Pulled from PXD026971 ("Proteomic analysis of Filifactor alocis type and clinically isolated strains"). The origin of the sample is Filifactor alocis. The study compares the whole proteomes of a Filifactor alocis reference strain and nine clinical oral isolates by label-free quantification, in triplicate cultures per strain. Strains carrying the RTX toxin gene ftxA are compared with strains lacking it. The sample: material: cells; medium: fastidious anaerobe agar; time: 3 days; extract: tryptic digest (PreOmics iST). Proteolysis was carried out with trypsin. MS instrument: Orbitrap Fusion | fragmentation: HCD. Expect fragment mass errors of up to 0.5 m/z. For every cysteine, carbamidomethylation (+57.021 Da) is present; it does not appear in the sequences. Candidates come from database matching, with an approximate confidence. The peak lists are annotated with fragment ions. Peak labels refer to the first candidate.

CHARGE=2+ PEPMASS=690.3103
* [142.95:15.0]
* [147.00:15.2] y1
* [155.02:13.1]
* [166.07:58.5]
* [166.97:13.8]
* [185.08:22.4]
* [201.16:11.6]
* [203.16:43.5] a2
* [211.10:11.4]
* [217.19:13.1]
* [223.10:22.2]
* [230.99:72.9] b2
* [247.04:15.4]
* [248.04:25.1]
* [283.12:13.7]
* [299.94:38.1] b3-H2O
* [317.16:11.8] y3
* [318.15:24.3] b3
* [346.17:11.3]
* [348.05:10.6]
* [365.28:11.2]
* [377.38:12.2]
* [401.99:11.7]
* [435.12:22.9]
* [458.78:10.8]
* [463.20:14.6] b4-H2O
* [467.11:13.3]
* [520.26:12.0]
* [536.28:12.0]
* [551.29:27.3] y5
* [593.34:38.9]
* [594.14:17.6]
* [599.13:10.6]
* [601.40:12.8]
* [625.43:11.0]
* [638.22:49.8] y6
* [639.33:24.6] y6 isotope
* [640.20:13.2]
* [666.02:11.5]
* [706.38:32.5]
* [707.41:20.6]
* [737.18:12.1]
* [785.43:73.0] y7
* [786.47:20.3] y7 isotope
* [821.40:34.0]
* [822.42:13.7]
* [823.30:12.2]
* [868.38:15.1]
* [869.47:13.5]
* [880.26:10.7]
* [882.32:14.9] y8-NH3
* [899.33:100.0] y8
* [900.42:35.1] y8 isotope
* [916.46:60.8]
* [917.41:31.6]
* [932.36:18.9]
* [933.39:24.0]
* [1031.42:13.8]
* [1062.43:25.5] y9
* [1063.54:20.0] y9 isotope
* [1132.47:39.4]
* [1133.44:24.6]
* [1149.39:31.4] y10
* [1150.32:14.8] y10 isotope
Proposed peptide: DDSYNFSFSGLK
Assignment confidence: very strong
Molecular formula: C62H86N14O22
Intensity explained: 43%
Bond coverage: 8 of 11
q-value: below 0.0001
From protein: tRNA N6-adenosine threonylcarbamoyltransferase (tsaD, D6GTK7)
Observed mass: 1378.606 Da